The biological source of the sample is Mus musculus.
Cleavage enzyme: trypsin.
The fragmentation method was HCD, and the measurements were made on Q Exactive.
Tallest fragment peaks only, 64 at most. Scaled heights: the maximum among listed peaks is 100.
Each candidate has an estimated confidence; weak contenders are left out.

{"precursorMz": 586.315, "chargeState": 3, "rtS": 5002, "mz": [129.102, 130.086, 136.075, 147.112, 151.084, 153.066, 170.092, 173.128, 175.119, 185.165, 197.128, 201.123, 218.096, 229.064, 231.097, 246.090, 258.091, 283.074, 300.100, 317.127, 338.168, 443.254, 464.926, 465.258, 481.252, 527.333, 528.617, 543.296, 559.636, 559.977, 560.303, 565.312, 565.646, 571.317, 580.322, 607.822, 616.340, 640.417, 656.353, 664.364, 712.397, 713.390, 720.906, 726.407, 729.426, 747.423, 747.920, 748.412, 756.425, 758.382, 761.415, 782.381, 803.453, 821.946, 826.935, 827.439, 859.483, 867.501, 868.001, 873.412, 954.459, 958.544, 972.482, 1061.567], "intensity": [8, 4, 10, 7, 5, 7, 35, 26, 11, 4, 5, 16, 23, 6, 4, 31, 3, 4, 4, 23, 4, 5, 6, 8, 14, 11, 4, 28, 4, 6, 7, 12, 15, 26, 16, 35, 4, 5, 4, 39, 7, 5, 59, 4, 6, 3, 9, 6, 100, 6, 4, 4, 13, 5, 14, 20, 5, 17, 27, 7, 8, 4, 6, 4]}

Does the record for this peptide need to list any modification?
Modifications to report: none.

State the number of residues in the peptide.
Its length is 15 residues.

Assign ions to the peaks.
y13^2 756.43, y12^2 720.91, y11^2 664.36, y10^2 607.82, b2 246.09, b5 543.30, internal LS-CO 173.13, a2 218.10, b3 317.13, internal LS 201.12, y1 175.12, immonium Y 136.08, y12-NH3^2 712.40, b2-NH3 229.06, b7 758.38, y14^2 821.95, b3-NH3 300.10, y13-H2O^2 747.42

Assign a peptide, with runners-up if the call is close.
{"NMALLSQLYHSPARR": "99%"}

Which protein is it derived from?
ELAV-like protein 1 (Elavl1, P70372), residues 192 to 206.

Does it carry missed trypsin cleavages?
The peptide has 1, after R14.